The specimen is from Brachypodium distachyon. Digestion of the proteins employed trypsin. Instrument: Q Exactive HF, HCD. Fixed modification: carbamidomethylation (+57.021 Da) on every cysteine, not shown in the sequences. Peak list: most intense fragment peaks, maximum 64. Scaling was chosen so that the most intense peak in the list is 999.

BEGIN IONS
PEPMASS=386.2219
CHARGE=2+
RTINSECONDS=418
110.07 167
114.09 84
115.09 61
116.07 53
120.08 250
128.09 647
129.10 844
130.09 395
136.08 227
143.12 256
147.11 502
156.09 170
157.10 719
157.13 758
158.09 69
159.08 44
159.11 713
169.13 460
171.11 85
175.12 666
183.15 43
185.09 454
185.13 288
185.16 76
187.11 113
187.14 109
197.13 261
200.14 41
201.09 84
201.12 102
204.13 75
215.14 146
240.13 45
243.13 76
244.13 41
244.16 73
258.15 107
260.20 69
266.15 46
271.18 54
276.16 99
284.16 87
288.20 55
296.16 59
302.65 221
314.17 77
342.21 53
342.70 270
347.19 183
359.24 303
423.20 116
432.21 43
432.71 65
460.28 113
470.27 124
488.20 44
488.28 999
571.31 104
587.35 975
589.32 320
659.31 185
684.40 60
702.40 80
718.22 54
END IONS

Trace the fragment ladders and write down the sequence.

Neutral mass 770.429 Da (precursor m/z 386.2219, 2+).

y series | from C-terminus | start H2O + H+ (19.018):
y1 175.12: +156.10 = R
y2 288.20: +113.08 = L/I
y3 359.24: +71.04 = A
y4 488.28: +129.04 = E
y5 587.35: +99.07 = V
y6 684.40: +97.05 = P
Difference between MH+ and the last y ion: 87.04 = S

For the b series, read from the N-terminus and start from a proton (1.007):
b2 185.09: +184.08 = a gap that could be P + S
b3 284.16: +99.07 = V

Peptide: SPVEALR | calculated mass: 770.429 Da. Caveat: nothing in these steps tells L from I.

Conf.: 0.99
Assignments: a2 (157.10), y1-NH3 (158.09), y1 (175.12), b2 (185.09), b3-H2O (266.15), y2-NH3 (271.18), b3 (284.16), y2 (288.20), int EAL (314.17), y3-NH3 (342.21), y6++ (342.70), y3 (359.24), y4-H2O (470.27), y4 (488.28), y5 (587.35), y6 (684.40)